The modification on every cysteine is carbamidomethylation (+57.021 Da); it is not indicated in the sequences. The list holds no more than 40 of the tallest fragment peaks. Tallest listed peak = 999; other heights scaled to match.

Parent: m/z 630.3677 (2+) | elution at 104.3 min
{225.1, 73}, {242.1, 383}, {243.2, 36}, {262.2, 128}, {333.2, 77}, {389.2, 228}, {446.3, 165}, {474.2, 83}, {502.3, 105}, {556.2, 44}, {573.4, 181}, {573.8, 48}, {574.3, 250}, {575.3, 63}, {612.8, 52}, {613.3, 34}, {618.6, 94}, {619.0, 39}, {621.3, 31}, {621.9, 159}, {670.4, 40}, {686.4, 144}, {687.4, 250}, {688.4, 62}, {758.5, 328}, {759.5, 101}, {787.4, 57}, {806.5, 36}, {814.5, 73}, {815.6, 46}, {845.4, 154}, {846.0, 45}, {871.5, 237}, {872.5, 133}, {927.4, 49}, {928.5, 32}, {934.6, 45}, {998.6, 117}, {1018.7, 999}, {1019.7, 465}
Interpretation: LQFLALQLADK
Confidence in the match: 0.99
Other candidates: nothing close
PTMs: none; Formula: C59H98N14O16; Calculated mass: 1258.7285 Da; Intensity explained: 86%; Bonds covered: 9 of 10; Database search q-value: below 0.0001; From protein: Eukaryotic translation initiation factor 3 subunit C (AB1Y20_020245, A0AB34JWN6); Protein positions: 856-866; Precursor neutral mass: 1258.721 Da; Order not shown by the fragments: D10-K11
Assigned peaks:
225.1	b2-NH3
242.1	b2
262.2	y2
333.2	y3
389.2	b3
446.3	y4
474.2	a4
502.3	b4
573.4	b5
573.8	y10++
574.3	y5
575.3	y5 M+1
621.3	parent-H2O++
670.4	y6-NH3
686.4	b6
687.4	y6
688.4	y6 M+1
758.5	y7
759.5	y7 M+1
814.5	b7
815.6	b7 M+1
871.5	y8
872.5	y8 M+1
927.4	b8
928.5	b8 M+1
998.6	b9
1018.7	y9
1019.7	y9 M+1

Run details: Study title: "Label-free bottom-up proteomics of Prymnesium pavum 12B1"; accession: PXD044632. Source species: Prymnesium parvum. Conditions of this sample: strain: 12B1; material: lyophilized cell pellet; extract: tryptic peptides (urea/SDS lysate). Digested with trypsin. Recorded with CID fragmentation (instrument: Orbitrap Fusion). Fragment masses are of low resolution, good to about 0.5 m/z.